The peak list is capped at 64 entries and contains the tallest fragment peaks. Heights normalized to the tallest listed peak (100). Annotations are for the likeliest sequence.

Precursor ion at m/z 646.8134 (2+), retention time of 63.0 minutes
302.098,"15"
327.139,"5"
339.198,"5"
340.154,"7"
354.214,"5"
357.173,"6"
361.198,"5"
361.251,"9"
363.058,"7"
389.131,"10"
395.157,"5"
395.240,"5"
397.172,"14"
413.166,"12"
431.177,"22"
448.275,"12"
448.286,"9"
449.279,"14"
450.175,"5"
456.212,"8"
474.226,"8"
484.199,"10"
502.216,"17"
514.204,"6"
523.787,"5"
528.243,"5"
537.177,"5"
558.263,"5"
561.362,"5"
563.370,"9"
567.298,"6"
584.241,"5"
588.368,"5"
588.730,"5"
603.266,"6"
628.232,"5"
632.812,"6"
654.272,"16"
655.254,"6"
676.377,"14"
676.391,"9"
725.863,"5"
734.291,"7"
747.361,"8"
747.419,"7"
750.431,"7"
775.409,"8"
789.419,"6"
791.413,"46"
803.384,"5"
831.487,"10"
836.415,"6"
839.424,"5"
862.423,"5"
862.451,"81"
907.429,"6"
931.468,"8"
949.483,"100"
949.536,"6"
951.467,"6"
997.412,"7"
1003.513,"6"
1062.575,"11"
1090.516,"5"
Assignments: 302.098 is internal ADD, 361.251 is y3, 389.131 is internal SADD, 413.166 is b4-H2O, 431.177 is b4, 448.275 is y4, 484.199 is b5-H2O, 502.216 is b5, 561.362 is y5, 676.391 is y6, 791.413 is y7, 862.451 is y8, 931.468 is y9-H2O, 949.483 is y9, 1062.575 is y10
Proposed peptide: DDLSADDLSTIK
Reliability: 0.99
Chemical formula: C53H89N13O24
Calculated monoisotopic mass: 1291.6143 Da
Error: -1.6 ppm
Cleavages seen: 8 of 11
Order taken from the database: T10-K12

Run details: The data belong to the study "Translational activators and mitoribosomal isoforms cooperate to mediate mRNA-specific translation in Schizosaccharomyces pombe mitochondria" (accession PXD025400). The sample was taken from Schizosaccharomyces pombe 927. The sample: material: mitochondria; extract: anti-cMyc immunoprecipitate. The proteins were cleaved with trypsin. Acquired on timsTOF Pro.